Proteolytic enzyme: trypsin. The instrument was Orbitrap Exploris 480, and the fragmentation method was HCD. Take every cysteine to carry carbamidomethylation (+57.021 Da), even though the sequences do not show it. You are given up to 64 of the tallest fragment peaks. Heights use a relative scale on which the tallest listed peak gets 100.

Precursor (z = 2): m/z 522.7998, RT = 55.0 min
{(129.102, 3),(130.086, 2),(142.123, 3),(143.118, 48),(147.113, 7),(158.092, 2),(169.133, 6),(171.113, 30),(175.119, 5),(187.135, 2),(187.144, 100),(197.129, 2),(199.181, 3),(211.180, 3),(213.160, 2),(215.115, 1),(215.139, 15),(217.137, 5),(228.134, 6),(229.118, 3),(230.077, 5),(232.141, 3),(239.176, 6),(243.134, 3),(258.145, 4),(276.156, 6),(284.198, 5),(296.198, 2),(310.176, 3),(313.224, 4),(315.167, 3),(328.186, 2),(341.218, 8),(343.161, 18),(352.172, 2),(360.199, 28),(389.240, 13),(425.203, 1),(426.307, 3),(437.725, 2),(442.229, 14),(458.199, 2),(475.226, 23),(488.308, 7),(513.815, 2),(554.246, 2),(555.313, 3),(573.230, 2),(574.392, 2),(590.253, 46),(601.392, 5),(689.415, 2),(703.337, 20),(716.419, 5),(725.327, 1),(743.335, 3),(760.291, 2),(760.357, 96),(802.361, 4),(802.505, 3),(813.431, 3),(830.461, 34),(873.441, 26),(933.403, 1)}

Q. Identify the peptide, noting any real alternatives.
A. TINDLVLEK
Chance of being right: 0.99
Alternative assignments: none

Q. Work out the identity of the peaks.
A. 147.113 y1 +K | 276.156 y2 +E | 389.240 y3 +L | 488.308 y4 +V | 601.392 y5 +L | 716.419 y6 +D | 830.461 y7 +N | 215.139 b2 +TI | 129.102 y1-H2O | 130.086 y1-NH3 | 258.145 y2-H2O | 813.431 y7-NH3 | 197.129 b2-H2O | 187.144 a2 | 328.186 int. DLV | 343.161 int. IND | 442.229 int. NDLV
Probable co-eluting peptide: GLLGIDDQGR, 2+, precursor 522.28. Ions: 171.113 b2 | 175.119 y1 | 232.141 y2 | 284.198 b3 | 341.218 b4 | 360.199 y3 | 475.226 y4 | 590.253 y5 | 703.337 y6 | 760.357 y7 | 873.441 y8